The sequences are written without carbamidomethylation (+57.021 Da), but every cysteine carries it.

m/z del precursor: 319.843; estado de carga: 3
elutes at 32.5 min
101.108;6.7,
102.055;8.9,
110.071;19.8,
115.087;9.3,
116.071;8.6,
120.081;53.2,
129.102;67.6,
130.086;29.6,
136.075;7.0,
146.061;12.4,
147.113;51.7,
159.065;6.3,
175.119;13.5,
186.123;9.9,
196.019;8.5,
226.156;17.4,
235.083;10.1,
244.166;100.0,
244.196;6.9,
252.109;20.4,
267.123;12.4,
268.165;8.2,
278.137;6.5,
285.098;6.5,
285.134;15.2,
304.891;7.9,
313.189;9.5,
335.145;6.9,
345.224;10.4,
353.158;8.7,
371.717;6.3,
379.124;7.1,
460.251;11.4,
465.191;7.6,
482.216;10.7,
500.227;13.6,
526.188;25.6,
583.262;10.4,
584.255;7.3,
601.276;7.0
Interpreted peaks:
147.11 → y1
244.17 → y2
371.72 → y6++
353.16 → b3
500.23 → b4
601.28 → b5
129.10 → y1-H2O
130.09 → y1-NH3
226.16 → y2-H2O
335.15 → b3-H2O
482.22 → b4-H2O
583.26 → b5-H2O
252.11 → internal NH
285.13 → internal HF
101.11 → immonium K
110.07 → immonium H
120.08 → immonium F
Rank 1: TNHFTIPK
Match probability: 0.99
Share of listed intensity explained: 67%
Cleavages seen: 6 of 7
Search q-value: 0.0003
Protein: Interleukin-6 receptor subunit beta (IL6ST, P40189)
Location: 69-76
Protein's organism: Homo sapiens

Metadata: Organism of origin: Homo sapiens. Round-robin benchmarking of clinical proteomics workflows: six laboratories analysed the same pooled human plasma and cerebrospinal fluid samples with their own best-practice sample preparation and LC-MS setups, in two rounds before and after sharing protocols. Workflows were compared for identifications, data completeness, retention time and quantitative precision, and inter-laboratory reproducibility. The proteins were cleaved with trypsin. Ion dissociation was performed by HCD.